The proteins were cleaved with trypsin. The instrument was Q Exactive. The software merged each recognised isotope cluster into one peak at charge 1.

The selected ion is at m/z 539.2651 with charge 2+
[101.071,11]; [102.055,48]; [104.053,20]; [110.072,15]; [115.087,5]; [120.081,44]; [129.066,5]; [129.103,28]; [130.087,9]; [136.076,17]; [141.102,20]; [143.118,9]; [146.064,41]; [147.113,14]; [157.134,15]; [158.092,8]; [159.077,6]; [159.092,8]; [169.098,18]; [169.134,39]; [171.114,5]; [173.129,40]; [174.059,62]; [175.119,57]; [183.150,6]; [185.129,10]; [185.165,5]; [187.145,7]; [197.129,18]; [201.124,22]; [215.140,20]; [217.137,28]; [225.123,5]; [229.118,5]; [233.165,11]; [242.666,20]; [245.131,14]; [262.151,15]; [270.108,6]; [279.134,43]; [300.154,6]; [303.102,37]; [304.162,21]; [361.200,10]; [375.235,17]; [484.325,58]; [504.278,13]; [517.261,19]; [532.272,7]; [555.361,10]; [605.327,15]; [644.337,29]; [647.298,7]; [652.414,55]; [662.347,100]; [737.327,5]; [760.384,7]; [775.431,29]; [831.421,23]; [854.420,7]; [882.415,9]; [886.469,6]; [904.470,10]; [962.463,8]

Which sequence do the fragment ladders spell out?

The neutral mass of the precursor (m/z 539.2651, 2+) is 1076.516 Da.

y ions in order from the C-terminus, measured from water plus a proton (19.018):
y1 175.119: +156.101 = R
y2 262.151: +87.032 = S
y3 375.235: +113.084 = L/I
y4 504.278: +129.043 = E
y5 605.327: +101.049 = T
y6 662.347: +57.020 = G
y7 775.431: +113.084 = L/I
y8 904.470: +129.039 = E
Intact peptide (MH+) less the final y ion: 173.05 = M with the terminal +42.01

b ladder, read from the N-terminal end, beginning with a proton (1.007):
b1 174.059: +173.052 = M with the terminal +42.01
b2 303.102: +129.043 = E

The assignment is [+42.0106]-MEIGTEISR, and calculation gives its mass as 1076.517 Da. Telling L from I takes more than these masses.

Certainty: 99%
Fragment assignments:
102.055: imm. E
104.053: imm. M
146.064: a1
158.092: y1-NH3
174.059: b1
175.119: y1
262.151: y2
300.154: int. EIG
303.102: b2
375.235: y3
504.278: y4
605.327: y5
644.337: y6-H2O
662.347: y6
775.431: y7
886.469: y8-H2O
904.470: y8